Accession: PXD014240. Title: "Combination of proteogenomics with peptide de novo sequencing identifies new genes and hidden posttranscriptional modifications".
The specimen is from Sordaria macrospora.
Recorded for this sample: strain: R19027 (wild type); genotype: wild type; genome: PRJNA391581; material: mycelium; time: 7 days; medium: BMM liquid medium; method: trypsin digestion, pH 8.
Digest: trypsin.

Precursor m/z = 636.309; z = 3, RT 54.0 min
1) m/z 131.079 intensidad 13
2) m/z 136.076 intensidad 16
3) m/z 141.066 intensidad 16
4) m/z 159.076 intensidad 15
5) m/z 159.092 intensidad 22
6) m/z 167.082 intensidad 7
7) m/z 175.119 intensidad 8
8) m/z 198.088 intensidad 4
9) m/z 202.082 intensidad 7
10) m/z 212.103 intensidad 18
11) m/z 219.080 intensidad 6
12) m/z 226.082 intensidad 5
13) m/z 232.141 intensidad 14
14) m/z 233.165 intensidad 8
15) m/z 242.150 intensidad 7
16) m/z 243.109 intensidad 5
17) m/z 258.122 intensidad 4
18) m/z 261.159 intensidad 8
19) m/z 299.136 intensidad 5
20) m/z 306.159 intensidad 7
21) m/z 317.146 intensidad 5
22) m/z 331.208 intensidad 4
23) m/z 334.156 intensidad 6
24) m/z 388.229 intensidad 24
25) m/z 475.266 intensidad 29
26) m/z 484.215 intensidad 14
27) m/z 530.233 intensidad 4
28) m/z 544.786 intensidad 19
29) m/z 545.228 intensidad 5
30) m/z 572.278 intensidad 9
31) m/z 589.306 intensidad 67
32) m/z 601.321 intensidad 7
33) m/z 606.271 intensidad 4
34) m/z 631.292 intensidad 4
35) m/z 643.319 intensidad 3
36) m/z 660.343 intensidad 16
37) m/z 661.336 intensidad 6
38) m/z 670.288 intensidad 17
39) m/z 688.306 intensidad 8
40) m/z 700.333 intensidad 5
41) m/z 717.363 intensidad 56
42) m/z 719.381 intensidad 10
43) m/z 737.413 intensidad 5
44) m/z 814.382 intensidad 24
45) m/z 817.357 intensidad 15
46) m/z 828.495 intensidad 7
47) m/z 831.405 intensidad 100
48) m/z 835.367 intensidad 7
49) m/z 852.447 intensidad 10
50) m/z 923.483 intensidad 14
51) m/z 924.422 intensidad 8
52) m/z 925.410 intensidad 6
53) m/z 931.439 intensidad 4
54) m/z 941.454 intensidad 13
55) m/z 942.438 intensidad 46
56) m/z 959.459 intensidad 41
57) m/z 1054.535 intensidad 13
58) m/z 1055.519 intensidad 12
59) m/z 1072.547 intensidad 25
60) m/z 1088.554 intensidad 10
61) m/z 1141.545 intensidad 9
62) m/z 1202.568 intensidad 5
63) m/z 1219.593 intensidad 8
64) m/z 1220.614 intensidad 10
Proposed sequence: GTASGGAWFLQNGANSGVGR (prob. 99%)
Modified residues: none | Molecular formula: C81H123N27O27 | Monoisotopic mass: 1905.9082 Da | Bonds covered: 14 of 19 | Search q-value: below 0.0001 | Protein's organism: Sordaria macrospora | Order not shown by the fragments: G1-T2, A3-S4, G5-W8
Ion assignments:
- b2-H2O, 141.07
- b2, 159.08
- imm W, 159.09
- y1, 175.12
- internal-NS, 202.08
- b3-H2O, 212.10
- y2, 232.14
- internal-FL-CO, 233.17
- internal-LQ, 242.15
- internal-QN, 243.11
- internal-AW, 258.12
- internal-FL, 261.16
- b4-H2O, 299.14
- internal-WF-CO, 306.16
- b4, 317.15
- y3, 331.21
- internal-WF, 334.16
- y4, 388.23
- y5, 475.27
- b7-H2O, 484.22
- y6-NH3, 572.28
- y6, 589.31
- y7-NH3, 643.32
- y7, 660.34
- b8-H2O, 670.29
- b8, 688.31
- y8-NH3, 700.33
- y8, 717.36
- y9-NH3, 814.38
- b9-H2O, 817.36
- y9, 831.41
- b9, 835.37
- y10-H2O, 941.45
- y10-NH3, 942.44
- y10, 959.46
- y11-H2O, 1054.54
- y11-NH3, 1055.52
- y11, 1072.55